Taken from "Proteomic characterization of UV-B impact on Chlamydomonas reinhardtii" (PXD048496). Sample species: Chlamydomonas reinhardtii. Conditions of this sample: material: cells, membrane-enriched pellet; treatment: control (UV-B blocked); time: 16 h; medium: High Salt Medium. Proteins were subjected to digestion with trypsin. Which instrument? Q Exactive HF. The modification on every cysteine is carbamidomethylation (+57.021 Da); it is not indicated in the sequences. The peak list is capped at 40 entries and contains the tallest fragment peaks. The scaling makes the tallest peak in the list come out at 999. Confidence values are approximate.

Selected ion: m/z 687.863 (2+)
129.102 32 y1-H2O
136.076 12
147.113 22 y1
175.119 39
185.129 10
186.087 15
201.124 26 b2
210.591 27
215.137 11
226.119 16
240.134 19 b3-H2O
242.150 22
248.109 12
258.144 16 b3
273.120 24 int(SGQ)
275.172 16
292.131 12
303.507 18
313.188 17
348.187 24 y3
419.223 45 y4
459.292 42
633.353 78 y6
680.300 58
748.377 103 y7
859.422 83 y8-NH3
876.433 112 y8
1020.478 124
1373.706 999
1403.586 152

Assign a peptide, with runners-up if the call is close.
LSGQLQDTLASNK
Assignment confidence: near certain

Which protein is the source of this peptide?
Antiviral helicase (CHLRE_11g482483v5, A0A2K3D8T8), residues 1045 to 1057.